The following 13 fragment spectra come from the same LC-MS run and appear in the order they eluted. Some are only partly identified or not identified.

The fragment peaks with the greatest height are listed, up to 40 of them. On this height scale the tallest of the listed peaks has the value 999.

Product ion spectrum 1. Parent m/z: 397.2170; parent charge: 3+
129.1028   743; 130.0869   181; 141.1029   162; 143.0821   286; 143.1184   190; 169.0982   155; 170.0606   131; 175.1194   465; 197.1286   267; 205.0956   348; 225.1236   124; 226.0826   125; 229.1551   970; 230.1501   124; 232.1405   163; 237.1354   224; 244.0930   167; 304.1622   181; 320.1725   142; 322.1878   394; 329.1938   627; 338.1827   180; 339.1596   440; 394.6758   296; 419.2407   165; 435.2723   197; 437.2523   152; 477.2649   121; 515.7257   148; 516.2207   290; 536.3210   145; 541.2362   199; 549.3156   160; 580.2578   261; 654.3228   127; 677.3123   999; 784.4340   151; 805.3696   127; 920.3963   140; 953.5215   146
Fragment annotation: y1+ +R = 175.1194; y2+ +G = 232.1405; y3+ +P = 329.1938; y5+ +N(-nh3)D = 541.2362; y6+ +I = 654.3228; b2+ +VH = 237.1354; b3+ +T = 338.1827; b4+ +V = 437.2523; b5+ +V = 536.3210; b3-H2O+ = 320.1725; b4-H2O+ = 419.2407
Peptide: VHTVVIN(-nh3)DPGR (likely, 75%)

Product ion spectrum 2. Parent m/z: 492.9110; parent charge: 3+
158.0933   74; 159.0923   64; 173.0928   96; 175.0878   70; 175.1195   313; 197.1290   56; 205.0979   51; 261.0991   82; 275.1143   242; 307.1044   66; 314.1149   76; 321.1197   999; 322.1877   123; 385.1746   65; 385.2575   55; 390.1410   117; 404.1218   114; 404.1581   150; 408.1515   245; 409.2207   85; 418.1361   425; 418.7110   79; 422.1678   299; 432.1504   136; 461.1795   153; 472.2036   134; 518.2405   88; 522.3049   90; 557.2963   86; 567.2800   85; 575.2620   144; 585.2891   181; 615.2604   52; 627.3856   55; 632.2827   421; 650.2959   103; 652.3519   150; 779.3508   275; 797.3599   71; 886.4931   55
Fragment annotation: -
Peptide: none found

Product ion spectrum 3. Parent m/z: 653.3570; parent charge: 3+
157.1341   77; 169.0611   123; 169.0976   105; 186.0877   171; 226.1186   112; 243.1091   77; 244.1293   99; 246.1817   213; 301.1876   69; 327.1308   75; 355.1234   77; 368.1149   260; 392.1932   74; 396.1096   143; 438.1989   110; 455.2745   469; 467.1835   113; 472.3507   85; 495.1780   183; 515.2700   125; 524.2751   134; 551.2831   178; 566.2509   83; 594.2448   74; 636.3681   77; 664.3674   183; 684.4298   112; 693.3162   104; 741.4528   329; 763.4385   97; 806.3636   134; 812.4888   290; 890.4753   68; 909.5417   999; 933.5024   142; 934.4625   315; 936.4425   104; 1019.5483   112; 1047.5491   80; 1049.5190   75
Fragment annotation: -
Peptide: none found

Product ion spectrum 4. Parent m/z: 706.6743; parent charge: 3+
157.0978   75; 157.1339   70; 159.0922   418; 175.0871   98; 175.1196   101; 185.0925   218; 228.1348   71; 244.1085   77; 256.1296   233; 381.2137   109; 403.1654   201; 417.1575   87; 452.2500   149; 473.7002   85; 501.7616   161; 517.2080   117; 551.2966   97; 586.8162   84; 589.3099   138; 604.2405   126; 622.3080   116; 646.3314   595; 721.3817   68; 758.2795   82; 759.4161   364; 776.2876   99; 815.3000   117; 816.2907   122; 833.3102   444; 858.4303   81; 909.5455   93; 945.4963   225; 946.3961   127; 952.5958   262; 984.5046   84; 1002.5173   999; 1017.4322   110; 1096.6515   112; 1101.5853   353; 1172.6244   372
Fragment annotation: y3+ +SFK = 381.2137; y4+ +A = 452.2500; y5+ +H = 589.3099; y6+ +G = 646.3314; y7+ +L = 759.4161; y8+ +W = 945.4963; y9+ +G = 1002.5173; y9++ = 501.7616; y10+ +V = 1101.5853; y10++ = 551.2966; y11+ +A = 1172.6244; y11++ = 586.8162; y17++ = 858.4303; b2+ +(+26)-TG = 185.0925; b3+ +A = 256.1296; b4+ +M(ox) = 403.1654; b5+ +N = 517.2080; b6+ +S = 604.2405; b8+ +GD = 776.2876; b9+ +G = 833.3102; b10+ +I = 946.3961; b11+ +A = 1017.4322; y9-H2O+ = 984.5046; b8-H2O+ = 758.2795; b9-H2O+ = 815.3000; b9-NH3+ = 816.2907; a2+ = 157.0978; a3+ = 228.1348; GW internal = 244.1085; W immonium = 159.0922
Peptide: (+26)-TGAM(ox)NSGDGIAVGWLGHASFK (probable, 90%)
Share of listed intensity explained: 86% | Backbone bonds with an ion: 16 of 20 | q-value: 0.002

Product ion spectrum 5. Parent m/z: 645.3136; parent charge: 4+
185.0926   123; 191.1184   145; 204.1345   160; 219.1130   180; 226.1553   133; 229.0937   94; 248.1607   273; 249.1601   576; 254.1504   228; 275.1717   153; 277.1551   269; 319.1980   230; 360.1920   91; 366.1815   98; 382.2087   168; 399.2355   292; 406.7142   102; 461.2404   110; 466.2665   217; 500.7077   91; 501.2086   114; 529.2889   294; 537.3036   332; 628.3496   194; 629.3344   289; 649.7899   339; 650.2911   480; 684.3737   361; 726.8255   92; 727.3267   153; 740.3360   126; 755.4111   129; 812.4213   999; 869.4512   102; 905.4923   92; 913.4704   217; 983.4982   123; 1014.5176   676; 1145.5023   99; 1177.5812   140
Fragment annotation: y2+ +TK = 248.1607; y3+ +A = 319.1980; y4+ +F = 466.2665; y5+ +A = 537.3036; y6+ +F = 684.3737; y7+ +A = 755.4111; y8+ +N = 869.4512; y9+ +N = 983.4982; b3+ +GPV = 254.1504; b4+ +Q = 382.2087; b9++ = 500.7077; b12++ +LAN = 649.7899; a3+ = 226.1553; FAF internal = 366.1815; b9++ 13C = 501.2086; b12++ 13C = 650.2911
Peptide: GPVQNLDDHLANPTVNNAFAFATK with an aluminium ion in place of three protons (+23.958 Da) (unlocalised) (probable, 90%)

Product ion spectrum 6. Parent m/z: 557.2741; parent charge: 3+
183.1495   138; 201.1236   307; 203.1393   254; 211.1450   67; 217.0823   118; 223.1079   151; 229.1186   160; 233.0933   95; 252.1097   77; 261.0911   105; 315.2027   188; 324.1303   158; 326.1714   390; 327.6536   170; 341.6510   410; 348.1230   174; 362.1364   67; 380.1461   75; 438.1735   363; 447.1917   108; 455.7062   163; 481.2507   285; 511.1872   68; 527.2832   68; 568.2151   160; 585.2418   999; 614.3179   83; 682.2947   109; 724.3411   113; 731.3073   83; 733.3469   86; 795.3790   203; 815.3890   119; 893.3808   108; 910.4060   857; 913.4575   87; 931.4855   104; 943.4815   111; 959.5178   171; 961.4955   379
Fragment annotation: -
Peptide: no confident match

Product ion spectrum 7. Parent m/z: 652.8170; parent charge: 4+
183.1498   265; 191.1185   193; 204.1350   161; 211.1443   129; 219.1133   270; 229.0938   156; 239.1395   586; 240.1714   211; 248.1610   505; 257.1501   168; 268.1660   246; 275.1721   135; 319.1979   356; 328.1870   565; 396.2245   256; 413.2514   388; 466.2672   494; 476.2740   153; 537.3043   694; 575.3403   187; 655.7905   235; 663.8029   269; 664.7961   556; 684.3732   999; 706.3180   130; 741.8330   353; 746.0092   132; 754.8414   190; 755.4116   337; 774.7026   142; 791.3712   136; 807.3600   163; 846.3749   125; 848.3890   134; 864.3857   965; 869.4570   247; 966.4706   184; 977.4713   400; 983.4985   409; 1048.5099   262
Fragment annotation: y2+ +TK = 248.1610; y3+ +A = 319.1979; y4+ +F = 466.2672; y5+ +A = 537.3043; y6+ +F = 684.3732; y7+ +A = 755.4116; y8+ +N = 869.4570; y9+ +N = 983.4985; b3+ +GPI = 268.1660; b4+ +Q = 396.2245; b12++ = 664.7961; y9-NH3+ = 966.4706; b12-H2O++ = 655.7905; b14-H2O++ = 754.8414; a3+ = 240.1714; PI-CO internal = 183.1498; AF-CO internal = 191.1185; PI internal = 211.1443; AF internal = 219.1133; NN internal = 229.0938
Peptide: GPIQNLDDHLSNPTVNNAFAFATK, carrying an aluminium ion in place of three protons (+23.958 Da) at an undetermined site (possible, 40%)

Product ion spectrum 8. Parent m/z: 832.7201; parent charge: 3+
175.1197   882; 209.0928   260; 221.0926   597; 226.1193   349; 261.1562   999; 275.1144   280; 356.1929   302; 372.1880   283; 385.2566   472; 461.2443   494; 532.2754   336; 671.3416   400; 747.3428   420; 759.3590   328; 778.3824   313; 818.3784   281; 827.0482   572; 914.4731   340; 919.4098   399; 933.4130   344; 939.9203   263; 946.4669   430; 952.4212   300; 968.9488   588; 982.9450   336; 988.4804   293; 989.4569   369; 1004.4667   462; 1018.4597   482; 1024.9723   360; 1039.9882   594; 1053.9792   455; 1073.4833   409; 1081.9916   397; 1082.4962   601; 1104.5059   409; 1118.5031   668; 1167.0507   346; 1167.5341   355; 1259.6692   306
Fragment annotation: -
Peptide: no reliable match

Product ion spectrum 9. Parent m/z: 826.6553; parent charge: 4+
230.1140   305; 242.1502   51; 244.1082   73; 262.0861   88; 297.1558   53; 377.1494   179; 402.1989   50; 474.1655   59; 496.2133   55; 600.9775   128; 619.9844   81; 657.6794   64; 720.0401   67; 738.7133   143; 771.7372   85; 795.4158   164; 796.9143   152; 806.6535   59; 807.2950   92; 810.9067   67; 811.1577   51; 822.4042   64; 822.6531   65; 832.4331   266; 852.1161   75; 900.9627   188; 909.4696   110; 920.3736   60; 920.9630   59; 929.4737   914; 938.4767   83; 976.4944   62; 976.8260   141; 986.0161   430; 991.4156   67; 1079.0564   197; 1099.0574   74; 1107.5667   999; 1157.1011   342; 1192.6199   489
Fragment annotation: y13++ = 796.9143; y14++ +A = 832.4331; y15++ +H = 900.9627; y15+++ = 600.9775; y16++ +G = 929.4737; y16+++ = 619.9844; y17++ +L = 986.0161; y17+++ = 657.6794; y18++ +W = 1079.0564; y19++ +G = 1107.5667; y19+++ = 738.7133; y20++ +V = 1157.1011; y20+++ = 771.7372; y21++ +A = 1192.6199; y21+++ = 795.4158; y23+++ +GI = 852.1161; y25+++ +GD = 909.4696; y26+++ +S = 938.4767; y27+++ +N = 976.4944; b3+ +TGA = 230.1140; b4+ +M(ox) = 377.1494; b9+ = 807.2950; b10+ +I = 920.3736; b11+ +A = 991.4156; y16-NH3++ = 920.9630; y19-NH3++ = 1099.0574; b5-NH3+ = 474.1655; parent-NH3++++ = 822.4042; GIA internal = 242.1502; GW internal = 244.1082; M(ox)N internal = 262.0861; parent-NH3++++ 13C = 822.6531; y27+++ 13C = 976.8260
Peptide: TGAM(ox)NSGDGIAVGWLGHASFKDQE(-h2o)GRELFVR (unlikely, 25%); TGAM(ox)NSGDGIAVGWLGHASFKDQEGRE(-h2o)LFVR (unlikely, 25%); TGAM(ox)NSGDGIAVGWLGHASFKD(-h2o)QEGRELFVR (unlikely, 15%); TGAM(ox)NSGDGIAVGWLGHAS(-h2o)FKDQEGRELFVR (unlikely, 10%)
Same sequence; the site is what is uncertain.

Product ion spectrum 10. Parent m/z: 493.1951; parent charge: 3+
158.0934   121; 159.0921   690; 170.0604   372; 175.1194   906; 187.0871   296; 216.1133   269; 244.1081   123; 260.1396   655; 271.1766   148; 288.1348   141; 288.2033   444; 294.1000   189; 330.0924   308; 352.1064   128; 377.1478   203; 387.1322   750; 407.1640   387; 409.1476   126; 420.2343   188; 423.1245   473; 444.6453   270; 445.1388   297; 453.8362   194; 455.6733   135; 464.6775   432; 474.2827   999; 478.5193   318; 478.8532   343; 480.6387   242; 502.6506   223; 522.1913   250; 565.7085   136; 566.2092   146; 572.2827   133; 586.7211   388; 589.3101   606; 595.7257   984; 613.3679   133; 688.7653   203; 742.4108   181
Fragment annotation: y1+ +R = 175.1194; y2+ +L = 288.2033; y3+ +W = 474.2827; y4+ +D = 589.3101; y7++ +D(ca)AD = 464.6775; y8++ +D = 522.1913; y9++ +F = 595.7257; y10++ +W = 688.7653; b2+ +TW = 288.1348; y1-NH3+ = 158.0934; y2-NH3+ = 271.1766; y4-NH3+ = 572.2827; y7-H2O++ = 455.6733; y9-H2O++ = 586.7211; a2+ = 260.1396; W immonium = 159.0921
Peptide: TWFDDADDWLR with a calcium ion in place of two protons (+37.947 Da); the site is not settled (probable, 90%)

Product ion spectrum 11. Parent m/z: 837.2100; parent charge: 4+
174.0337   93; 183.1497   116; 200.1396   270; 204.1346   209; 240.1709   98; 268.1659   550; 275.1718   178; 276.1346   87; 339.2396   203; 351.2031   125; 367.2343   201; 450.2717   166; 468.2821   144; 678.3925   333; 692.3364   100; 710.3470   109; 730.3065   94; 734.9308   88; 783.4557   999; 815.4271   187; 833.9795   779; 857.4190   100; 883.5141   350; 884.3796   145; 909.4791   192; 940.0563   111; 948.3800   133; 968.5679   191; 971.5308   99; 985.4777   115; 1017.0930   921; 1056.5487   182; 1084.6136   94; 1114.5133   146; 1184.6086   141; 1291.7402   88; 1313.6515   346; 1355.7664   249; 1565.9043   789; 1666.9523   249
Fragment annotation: y2+ +GK = 204.1346; y3+ +A = 275.1718; y8+ = 815.4271; y9+ +R = 971.5308; y10+ +L = 1084.6136; y13+ +GTL = 1355.7664; y13++ = 678.3925; y14++ +L = 734.9308; y15+ +P = 1565.9043; y15++ = 783.4557; y16+ +T = 1666.9523; y16++ = 833.9795; y17++ +V = 883.5141; y18++ +L = 940.0563; y19++ +G = 968.5679; y20++ +P = 1017.0930; b2+ +AK = 200.1396; b9+ = 909.4791; b10+ +F = 1056.5487; b11+ +Q = 1184.6086; b12+ +E = 1313.6515; PGL internal = 268.1659; FQ internal = 276.1346; PGLV internal = 367.2343; PGLVT internal = 468.2821
Peptide: AKPSKVNSD(-h2o)FQEPGLVTPLGTLLRPLNSEAGK (unlikely, 20%); AKPSKVNS(-h2o)DFQEPGLVTPLGTLLRPLNSEAGK (unlikely, 15%); AKPS(-h2o)KVNSDFQEPGLVTPLGTLLRPLNSEAGK (unlikely, 15%)
Same sequence; the site is what is uncertain.

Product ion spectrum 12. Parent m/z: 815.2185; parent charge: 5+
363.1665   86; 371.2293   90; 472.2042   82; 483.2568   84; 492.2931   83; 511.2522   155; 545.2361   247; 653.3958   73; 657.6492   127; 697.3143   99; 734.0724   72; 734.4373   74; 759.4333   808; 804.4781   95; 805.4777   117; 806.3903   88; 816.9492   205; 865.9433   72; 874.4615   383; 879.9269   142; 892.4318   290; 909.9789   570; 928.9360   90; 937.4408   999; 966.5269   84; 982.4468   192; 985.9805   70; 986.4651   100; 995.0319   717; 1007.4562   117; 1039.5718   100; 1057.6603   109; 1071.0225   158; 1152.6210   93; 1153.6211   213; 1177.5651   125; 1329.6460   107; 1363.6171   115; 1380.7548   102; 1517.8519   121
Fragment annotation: y9+ = 1057.6603; y11++ +TF = 653.3958; y13+ +PD = 1517.8519; y13++ = 759.4333; y14++ +D = 816.9492; y15++ +D = 874.4615; y16++ +A = 909.9789; y17++ +L = 966.5269; y18++ +G = 995.0319; b6+ = 511.2522; b8+ +GE = 697.3143; b11+ +GLD = 982.4468; b14+ +PLH = 1329.6460; b18++ = 806.3903; b19++ +F = 879.9269; b20++ +D = 937.4408; b21++ +P = 985.9805; b23++ +LG = 1071.0225; y3-H2O+ = 371.2293; y15-NH3++ = 865.9433; b20-NH3++ = 928.9360; a6+ = 483.2568; PGGAFD internal = 545.2361
Peptide: AN(deam)GGPLGEGLDPLHPGGAFDPLGLADDPDTFAELKVKEIK (likely, 80%)

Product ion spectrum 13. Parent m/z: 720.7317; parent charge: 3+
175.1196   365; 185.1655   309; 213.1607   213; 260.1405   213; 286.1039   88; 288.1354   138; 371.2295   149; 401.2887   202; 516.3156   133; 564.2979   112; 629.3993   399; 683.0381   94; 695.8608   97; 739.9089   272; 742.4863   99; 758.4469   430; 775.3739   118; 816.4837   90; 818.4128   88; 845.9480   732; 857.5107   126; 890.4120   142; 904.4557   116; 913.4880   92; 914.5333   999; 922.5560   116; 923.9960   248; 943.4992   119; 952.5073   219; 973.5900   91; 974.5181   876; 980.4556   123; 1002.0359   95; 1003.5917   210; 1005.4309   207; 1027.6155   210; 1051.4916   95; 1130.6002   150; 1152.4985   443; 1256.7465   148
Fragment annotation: y1+ +R = 175.1196; y3+ +LL = 401.2887; y5+ +VE = 629.3993; y6+ +I = 742.4863; y9+ +GGF = 1003.5917; y12+ +PGV = 1256.7465; y16++ = 845.9480; y18++ +GV = 923.9960; y19++ +T = 974.5181; y20+++ +V = 683.0381; b2+ +IV = 213.1607; b4+ +TG = 371.2295; b9+ = 904.4557; a2+ = 185.1655
Peptide: IVTGVPDAIPGVGGFIVELLR with a potassium ion in place of a proton (+37.956 Da); the site is not settled (probable, 90%)

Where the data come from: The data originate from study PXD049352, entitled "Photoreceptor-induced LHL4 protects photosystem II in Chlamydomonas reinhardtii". The sample comes from Chlamydomonas reinhardtii. The digest was prepared with trypsin. Instrument for these spectra: Orbitrap Exploris 480.